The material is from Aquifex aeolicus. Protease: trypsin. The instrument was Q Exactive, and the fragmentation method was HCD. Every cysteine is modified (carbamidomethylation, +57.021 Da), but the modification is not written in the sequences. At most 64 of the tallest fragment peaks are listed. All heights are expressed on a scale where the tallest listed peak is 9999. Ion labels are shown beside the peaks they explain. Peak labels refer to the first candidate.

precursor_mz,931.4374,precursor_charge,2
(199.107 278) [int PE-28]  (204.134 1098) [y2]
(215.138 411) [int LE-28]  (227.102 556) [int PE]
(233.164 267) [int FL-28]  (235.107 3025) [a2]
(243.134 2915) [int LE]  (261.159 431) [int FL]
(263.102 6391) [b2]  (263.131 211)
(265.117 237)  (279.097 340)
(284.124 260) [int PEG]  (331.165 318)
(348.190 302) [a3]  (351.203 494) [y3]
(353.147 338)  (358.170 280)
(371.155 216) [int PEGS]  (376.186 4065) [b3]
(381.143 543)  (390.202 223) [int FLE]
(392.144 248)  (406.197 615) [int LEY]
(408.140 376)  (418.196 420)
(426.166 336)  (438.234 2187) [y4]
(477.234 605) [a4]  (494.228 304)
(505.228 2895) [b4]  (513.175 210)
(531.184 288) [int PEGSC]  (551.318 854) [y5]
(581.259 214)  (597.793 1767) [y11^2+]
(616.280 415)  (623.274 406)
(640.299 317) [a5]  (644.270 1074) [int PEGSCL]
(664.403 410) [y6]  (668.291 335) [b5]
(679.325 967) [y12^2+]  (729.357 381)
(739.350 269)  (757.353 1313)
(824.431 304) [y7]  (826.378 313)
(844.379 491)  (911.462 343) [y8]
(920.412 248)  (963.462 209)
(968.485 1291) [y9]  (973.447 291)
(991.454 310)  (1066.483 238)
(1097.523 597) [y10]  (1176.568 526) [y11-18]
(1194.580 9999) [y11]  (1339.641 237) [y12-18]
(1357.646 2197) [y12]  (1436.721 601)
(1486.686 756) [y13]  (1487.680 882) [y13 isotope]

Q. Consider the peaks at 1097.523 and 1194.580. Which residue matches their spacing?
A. Gap: 97.057 | Match: proline (P) | Residue mass: 97.053

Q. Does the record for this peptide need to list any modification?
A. No, none to report.

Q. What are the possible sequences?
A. DFLEYPEGSCLISFGK [firm]

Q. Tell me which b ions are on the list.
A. b2, b3, b4 and b5.

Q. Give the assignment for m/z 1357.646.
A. The peak at m/z 1357.646 is y12: the last 12 residues (YPEGSCLISFGK), charge 1+.

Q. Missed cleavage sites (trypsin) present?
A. No, none.

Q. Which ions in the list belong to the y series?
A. y2, y3, y4, y5, y6, y7, y8, y9, y10, y11, y12 and y13.